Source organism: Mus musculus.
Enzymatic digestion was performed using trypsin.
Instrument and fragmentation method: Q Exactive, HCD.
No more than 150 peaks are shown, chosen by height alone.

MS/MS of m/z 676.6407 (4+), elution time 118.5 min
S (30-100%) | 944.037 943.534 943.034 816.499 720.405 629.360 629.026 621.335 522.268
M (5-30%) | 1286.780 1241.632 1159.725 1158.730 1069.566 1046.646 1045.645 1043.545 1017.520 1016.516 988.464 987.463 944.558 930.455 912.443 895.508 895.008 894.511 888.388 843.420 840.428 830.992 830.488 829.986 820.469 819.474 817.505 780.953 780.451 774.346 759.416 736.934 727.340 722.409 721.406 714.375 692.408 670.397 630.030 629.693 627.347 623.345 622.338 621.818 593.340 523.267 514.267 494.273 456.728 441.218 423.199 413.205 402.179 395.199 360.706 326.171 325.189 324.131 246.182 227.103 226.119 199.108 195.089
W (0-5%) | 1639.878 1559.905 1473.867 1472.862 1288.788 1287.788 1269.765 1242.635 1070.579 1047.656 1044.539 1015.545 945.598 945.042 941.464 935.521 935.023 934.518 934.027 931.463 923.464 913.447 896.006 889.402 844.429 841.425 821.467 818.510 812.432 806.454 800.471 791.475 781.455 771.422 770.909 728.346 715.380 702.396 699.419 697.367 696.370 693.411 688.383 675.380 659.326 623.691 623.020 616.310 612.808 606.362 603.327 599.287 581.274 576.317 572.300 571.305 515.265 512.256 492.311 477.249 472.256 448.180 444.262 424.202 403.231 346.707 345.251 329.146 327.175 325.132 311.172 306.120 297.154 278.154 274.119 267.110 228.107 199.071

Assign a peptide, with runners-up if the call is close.
GHEVVVVVPEVSWQLTKPLNFVVK
Est. probability: 99%

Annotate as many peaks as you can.
* 195.09 = b(2)
* 199.11 = int PE-CO
* 227.10 = int PE
* 228.11 = int PE isotope
* 246.18 = y(2)
* 267.11 = int HE
* 274.12 = int SW
* 306.12 = b(3)-H2O
* 311.17 = b(6)++
* 324.13 = b(3)
* 325.13 = b(3) isotope
* 325.19 = int PLN
* 326.17 = int VPE
* 327.18 = int VPE isotope
* 345.25 = y(3)
* 360.71 = b(7)++
* 402.18 = int SWQ
* 413.21 = int PEVS
* 423.20 = b(4)
* 424.20 = b(4) isotope
* 472.26 = int PLNF
* 494.27 = a(5)
* 515.27 = int SWQL
* 522.27 = b(5)
* 523.27 = b(5) isotope
* 593.34 = a(6)
* 599.29 = int PEVSW
* 603.33 = b(6)-H2O
* 606.36 = y(5)
* 621.34 = b(6)
* 622.34 = b(6) isotope
* 623.35 = b(6) 2nd isotope
* 629.03 = y(16)+++
* 629.36 = y(16)+++ isotope
* 629.69 = y(16)+++ 2nd isotope
* 630.03 = y(16)+++ 3rd isotope
* 670.40 = int PLNFVV
* 692.41 = a(7)
* 693.41 = a(7) isotope
* 702.40 = b(7)-H2O
* 720.41 = b(7)
* 721.41 = b(7) isotope
* 722.41 = b(7) 2nd isotope
* 727.34 = int PEVSWQ
* 728.35 = int PEVSWQ isotope
* 736.93 = y(12)++
* 780.45 = y(13)++
* 780.95 = y(13)++ isotope
* 781.46 = y(13)++ 2nd isotope
* 791.48 = a(8)
* 816.50 = y(7)
* 817.51 = y(7) isotope
* 818.51 = y(7) 2nd isotope
* 819.47 = b(8)
* 829.99 = y(14)++
* 830.49 = y(14)++ isotope
* 830.99 = y(14)++ 2nd isotope
* 894.51 = y(15)++
* 895.01 = y(15)++ isotope
* 895.51 = y(15)++ 2nd isotope
* 896.01 = y(15)++ 3rd isotope
* 934.03 = y(16)-H2O++
* 934.52 = y(16)-NH3++
* 935.02 = y(16)-NH3++ isotope
* 935.52 = y(16)-NH3++ 2nd isotope
* 943.03 = y(16)++
* 943.53 = y(16)++ isotope
* 944.04 = y(16)++ 2nd isotope
* 1045.65 = y(9)
* 1046.65 = y(9) isotope
* 1047.66 = y(9) 2nd isotope
* 1158.73 = y(10)
* 1159.73 = y(10) isotope
* 1269.77 = y(11)-NH3
* 1286.78 = y(11)
* 1287.79 = y(11) isotope
* 1288.79 = y(11) 2nd isotope
* 1472.86 = y(12)
* 1473.87 = y(12) isotope
* 1559.91 = y(13)
Probable second peptide in the scan: RLEDLSESIVNDFAYMK (3+, m/z 677.34): y(2) 278.15, y(3) 441.22, y(4) 512.26, b(5) 627.35, y(5) 659.33, b(6) 714.38, y(6) 774.35, b(7) 843.42, y(7) 888.39, b(8) 930.46, y(8) 987.46, b(9) 1043.55